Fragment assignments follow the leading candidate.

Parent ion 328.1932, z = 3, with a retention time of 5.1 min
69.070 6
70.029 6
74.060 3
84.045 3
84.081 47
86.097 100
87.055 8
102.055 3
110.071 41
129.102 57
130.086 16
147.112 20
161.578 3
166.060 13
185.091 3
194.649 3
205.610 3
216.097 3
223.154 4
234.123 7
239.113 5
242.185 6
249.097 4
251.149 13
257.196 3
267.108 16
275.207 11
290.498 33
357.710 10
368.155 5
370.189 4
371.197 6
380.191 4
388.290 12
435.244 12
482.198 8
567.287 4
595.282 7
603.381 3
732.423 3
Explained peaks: 74.060 y1^2, 84.045 Imm-E-H2O, 84.081 Imm-K-NH3, 86.097 Imm-L/I, 87.055 Imm-N, 102.055 Imm-E, 110.071 Imm-H, 129.102 y1-H2O, 130.086 y1-NH3, 147.112 y1, 194.649 y3^2, 216.097 int(TN), 223.154 a2, 239.113 int(HE-CO), 242.185 int(LK), 249.097 int(HE-H2O), 251.149 b2, 257.196 y2-H2O, 267.108 int(HE), 275.207 y2, 290.498 y7^3, 357.710 y6-H2O^2, 368.155 int(HET), 380.191 b3, 388.290 y3, 435.244 y7^2, 482.198 int(HETN), 567.287 a5, 595.282 b5, 603.381 y5, 732.423 y6
Likeliest peptide: IHETNLKK (99%)
Error: -3.0 ppm
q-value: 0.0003
Protein match: Aconitate hydratase, mitochondrial (Aco2, Q99KI0)
Location: 694-701
Order not fixed by the main ion series: T4-N5

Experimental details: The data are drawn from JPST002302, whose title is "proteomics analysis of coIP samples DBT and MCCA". organism=Mus musculus. Experimental condition: genotype: wild type; treatment: anti-MCCA antibody pull-down. Protease for the digest: trypsin. Instrument: Q Exactive, HCD.